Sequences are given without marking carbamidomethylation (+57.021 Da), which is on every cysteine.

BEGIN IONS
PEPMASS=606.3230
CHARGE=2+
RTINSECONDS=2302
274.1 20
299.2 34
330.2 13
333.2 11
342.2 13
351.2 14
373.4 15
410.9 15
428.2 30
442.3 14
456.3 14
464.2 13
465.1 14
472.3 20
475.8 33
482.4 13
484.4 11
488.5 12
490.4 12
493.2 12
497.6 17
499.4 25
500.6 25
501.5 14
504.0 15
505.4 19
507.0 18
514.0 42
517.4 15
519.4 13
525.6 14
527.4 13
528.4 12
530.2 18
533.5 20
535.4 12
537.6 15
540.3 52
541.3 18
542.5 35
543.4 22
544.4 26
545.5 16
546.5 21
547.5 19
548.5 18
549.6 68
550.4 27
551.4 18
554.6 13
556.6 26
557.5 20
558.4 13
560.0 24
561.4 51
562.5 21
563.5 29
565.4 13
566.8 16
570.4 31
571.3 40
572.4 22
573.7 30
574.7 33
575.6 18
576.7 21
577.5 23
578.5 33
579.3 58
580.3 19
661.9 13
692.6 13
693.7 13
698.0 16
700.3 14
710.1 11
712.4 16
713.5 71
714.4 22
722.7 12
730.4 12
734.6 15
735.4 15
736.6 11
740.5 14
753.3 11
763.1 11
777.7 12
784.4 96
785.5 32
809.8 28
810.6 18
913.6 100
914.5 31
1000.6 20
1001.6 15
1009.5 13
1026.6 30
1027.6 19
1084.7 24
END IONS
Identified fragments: y2 at 274.1 | b3 at 299.2 | y3 at 373.4 | b4 at 428.2 | y9++ at 514.0 | y10++ at 549.6 | y6 at 713.5 | y6 isotope at 714.4 | y7 at 784.4 | y7 isotope at 785.5 | y8 at 913.6 | y8 isotope at 914.5 | y9 at 1026.6 | y9 isotope at 1027.6
Interpretation: NALEANPEVVR (99%)
PTMs: none; Calculated monoisotopic mass: 1210.6306 Da; Precursor mass error: +0.7 ppm; Share of listed intensity explained: 27%; Bonds covered: 7 of 10; Source protein: Uncharacterized protein (TCDM_00274, V5C216); Residues: 300-310; Protein's organism: Trypanosoma cruzi; Precursor neutral mass: 1210.631 Da

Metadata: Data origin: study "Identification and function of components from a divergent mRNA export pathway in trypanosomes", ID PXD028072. This one is from Trypanosoma cruzi Dm28c. Experimental condition: strain: Dm28c; genotype: wild type. The proteins had been digested by trypsin. The mass spectrometer was LTQ Orbitrap XL ETD. Expect fragment mass errors of up to 0.5 m/z.